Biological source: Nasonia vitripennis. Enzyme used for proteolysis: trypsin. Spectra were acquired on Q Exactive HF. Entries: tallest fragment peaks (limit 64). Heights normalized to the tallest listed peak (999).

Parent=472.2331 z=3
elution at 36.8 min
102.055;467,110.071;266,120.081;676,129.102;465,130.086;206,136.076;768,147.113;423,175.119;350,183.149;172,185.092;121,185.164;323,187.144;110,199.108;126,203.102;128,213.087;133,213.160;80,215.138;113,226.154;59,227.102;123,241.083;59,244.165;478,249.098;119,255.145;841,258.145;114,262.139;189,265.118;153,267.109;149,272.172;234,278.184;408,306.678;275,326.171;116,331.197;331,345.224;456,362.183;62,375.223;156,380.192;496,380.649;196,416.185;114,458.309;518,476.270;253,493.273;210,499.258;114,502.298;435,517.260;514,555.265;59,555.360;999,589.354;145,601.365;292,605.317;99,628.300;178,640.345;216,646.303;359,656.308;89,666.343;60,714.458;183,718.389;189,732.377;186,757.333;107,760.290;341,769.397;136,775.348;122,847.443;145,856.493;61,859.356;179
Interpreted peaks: 120.081 is immonium F; 517.260 is y(5); 380.192 is b(3); 244.165 is y(2); 102.055 is immonium E; 129.102 is y(1)-H2O; 147.113 is y(1); 646.303 is y(6); 331.197 is y(3); 110.071 is immonium H; 640.345 is b(5); 493.273 is b(4); 130.086 is y(1)-NH3; 775.348 is y(7); 215.138 is a(2); 757.333 is y(7)-H2O; 362.183 is b(3)-H2O; 226.154 is y(2)-H2O
Candidate sequences: {"LEHLFEEGESPK": "99%"}
Chemical formula: C63H95N15O22 | Explained intensity: 34% | Measured neutral mass: 1413.677 Da | Stretches of unproven order: L1-H3, G8-E9
Probably mixed in: YEQHSDVPLGIR (3+), giving 175.119 is y(1); 345.224 is y(3); 458.309 is y(4); 555.360 is y(5); 760.290 is b(6); 856.493 is y(8); 859.356 is b(7)